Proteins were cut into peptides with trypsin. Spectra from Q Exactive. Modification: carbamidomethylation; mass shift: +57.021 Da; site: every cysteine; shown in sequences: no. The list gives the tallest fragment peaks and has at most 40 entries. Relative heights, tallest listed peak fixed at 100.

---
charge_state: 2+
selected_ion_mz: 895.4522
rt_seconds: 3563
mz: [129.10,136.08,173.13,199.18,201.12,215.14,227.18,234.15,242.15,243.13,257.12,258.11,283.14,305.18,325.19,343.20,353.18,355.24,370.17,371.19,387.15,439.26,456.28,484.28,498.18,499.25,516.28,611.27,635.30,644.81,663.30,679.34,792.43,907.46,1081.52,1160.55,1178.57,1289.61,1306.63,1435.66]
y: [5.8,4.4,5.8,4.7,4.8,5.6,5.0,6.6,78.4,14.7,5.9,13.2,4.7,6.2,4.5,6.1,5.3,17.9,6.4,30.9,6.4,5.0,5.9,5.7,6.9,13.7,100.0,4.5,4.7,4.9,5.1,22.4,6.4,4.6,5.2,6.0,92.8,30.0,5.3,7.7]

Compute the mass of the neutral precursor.
By the relation M = (m/z − 1.00728) × 2, M is 1788.890 Da.

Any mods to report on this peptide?
None to report.

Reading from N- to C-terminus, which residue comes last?
Lysine, symbol K.

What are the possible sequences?
GAILEQPSSDLYPNASK
Reliability: 0.99

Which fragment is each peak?
129.10	y1-H2O
136.08	immonium Y
199.18	int(IL-CO)
215.14	int(LE-CO)
227.18	int(IL)
234.15	y2
242.15	b3
243.13	int(LE)
258.11	int(EQ)
283.14	int(PNA)
305.18	y3
353.18	int(LEQ-H2O)
355.24	b4
370.17	int(PNAS)
371.19	int(LEQ)
387.15	int(PSSD)
456.28	a5
484.28	b5
499.25	y5-NH3
516.28	y5
644.81	y12-H2O 2+
663.30	int(PSSDLY)
679.34	y6
792.43	y7
907.46	y8
1081.52	y10
1160.55	y11-H2O
1178.57	y11
1289.61	y12-NH3
1306.63	y12
1435.66	y13

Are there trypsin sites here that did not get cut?
None present.